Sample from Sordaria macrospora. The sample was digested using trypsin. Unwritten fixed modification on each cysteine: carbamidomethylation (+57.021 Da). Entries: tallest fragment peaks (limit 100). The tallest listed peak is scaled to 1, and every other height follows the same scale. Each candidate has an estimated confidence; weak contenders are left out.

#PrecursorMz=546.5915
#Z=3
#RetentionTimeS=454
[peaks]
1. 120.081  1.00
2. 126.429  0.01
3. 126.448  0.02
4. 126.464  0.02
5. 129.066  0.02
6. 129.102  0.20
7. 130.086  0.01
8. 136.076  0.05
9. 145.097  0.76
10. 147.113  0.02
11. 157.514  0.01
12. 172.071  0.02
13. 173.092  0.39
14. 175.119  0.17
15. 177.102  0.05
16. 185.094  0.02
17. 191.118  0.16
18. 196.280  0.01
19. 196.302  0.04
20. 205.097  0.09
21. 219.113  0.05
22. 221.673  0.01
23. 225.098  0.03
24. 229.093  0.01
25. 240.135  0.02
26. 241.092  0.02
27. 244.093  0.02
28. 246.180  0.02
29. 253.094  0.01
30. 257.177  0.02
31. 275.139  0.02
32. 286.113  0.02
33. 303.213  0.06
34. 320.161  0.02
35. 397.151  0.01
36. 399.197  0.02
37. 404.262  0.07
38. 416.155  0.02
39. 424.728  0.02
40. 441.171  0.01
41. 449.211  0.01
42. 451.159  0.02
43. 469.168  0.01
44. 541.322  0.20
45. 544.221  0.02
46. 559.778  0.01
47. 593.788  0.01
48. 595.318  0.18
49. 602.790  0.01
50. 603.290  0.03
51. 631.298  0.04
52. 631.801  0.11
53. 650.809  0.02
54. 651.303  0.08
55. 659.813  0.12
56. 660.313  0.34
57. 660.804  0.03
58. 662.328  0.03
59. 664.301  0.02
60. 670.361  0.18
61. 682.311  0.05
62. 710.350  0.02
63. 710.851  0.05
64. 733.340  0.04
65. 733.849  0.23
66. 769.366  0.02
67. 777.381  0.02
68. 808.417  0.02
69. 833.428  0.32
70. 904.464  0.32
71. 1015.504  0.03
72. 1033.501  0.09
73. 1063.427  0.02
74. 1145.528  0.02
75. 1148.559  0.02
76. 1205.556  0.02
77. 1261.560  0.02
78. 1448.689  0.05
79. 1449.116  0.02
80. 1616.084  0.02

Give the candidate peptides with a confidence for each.
TAFGGGNEAYEHTKR
ID confidence: near certain
Other contenders: -

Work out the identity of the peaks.
175.12,y1+
303.21,y2+
404.26,y3+
541.32,y4+
670.36,y5+
833.43,y6+
904.46,y7+
1033.50,y8+
602.79,y10++
631.30,y11++
659.81,y12++
733.34,y13++
173.09,b2+
320.16,b3+
1015.50,y8-H2O+
593.79,y10-H2O++
650.81,y12-H2O++
651.30,y12-NH3++
145.10,a2+
172.07,int. GN
177.10,int. FG-CO
191.12,int. AF-CO
205.10,int. FG
219.11,int. AF
229.09,int. GGN
244.09,int. NE
286.11,int. GGGN
120.08,F immonium
136.08,Y immonium

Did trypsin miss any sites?
Missed cleavages: 1; C-terminal to K14.

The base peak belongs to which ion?
The peak at m/z 120.081 belongs to F immonium, i.e. the immonium ion of phenylalanine.

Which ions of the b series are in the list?
b2 and b3.

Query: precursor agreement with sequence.
The theoretical m/z is 546.5937, which gives an error of -4.1 ppm.